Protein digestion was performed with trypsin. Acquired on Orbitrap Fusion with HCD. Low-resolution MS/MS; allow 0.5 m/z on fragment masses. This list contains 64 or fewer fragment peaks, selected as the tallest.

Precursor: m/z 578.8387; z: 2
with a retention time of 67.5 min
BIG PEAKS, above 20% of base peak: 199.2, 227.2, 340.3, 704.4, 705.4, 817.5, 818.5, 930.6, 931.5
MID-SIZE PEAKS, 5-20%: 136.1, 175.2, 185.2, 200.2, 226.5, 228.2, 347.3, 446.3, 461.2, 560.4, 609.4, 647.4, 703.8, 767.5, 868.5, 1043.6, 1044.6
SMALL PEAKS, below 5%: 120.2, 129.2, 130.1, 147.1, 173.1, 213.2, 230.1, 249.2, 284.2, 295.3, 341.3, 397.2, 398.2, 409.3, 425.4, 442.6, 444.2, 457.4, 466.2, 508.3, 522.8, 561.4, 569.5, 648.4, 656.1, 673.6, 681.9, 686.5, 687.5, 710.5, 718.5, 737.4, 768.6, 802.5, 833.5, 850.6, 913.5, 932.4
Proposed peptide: ILIIGSVNGDR - 99%
PTMs: none
Theoretical neutral mass: 1155.6612 Da
Mass error: +1.4 ppm
Intensity explained: 76%
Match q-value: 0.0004
Neutral mass: 1155.663 Da
Interpreted peaks:
704.4,y7
227.2,b2
817.5,y8
199.2,a2
930.6,y9
931.5,y9+i
818.5,y8+i
705.4,y7+i
340.3,b3
175.2,y1
647.4,y6
560.4,y5
1043.6,y10
347.3,y3
461.2,y4
409.3,y8^2
648.4,y6+i
850.6,b9-17
686.5,y7-18
425.4,a4
444.2,y4-17
561.4,y5+i
913.5,y9-17
569.5,a6